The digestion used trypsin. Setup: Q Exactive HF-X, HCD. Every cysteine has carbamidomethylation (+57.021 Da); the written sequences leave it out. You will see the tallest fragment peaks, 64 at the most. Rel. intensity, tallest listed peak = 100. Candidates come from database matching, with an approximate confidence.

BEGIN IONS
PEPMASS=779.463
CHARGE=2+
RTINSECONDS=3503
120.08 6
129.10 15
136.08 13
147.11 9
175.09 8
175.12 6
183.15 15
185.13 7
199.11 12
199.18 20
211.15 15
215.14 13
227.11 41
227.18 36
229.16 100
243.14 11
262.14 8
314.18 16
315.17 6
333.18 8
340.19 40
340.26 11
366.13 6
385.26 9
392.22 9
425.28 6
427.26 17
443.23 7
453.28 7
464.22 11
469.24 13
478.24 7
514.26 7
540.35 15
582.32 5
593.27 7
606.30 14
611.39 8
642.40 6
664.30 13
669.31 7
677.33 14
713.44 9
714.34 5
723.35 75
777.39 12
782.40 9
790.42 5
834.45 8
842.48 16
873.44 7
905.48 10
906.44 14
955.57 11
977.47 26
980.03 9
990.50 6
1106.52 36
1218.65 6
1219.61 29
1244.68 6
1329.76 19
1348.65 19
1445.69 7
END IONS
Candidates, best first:
1. ILIAEIAGAGEKYPL (very high, 99%)
Monoisotopic mass: 1556.8814 Da | Bonds covered: 7 of 14 | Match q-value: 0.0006 | Source protein: Aldehyde-alcohol dehydrogenase (adhE, A0AAW9JXB7) | Position in protein: 333-347 | Species: Carnobacterium maltaromaticum | Termini: one end was not made by the enzyme | Order taken from the database: A4-E5, G8-K12, P14-L15
Assigned peaks:
  136.08 imm Y
  199.18 a2
  211.15 y2-H2O
  227.18 b2
  229.16 y2
  314.18 internal IAE
  315.17 internal GEK
  340.26 b3
  392.22 y3
  427.26 internal LIAE
  478.24 internal GEKY
  540.35 b5
  834.45 y8
  905.48 y9
  1218.65 y12
  1329.76 b13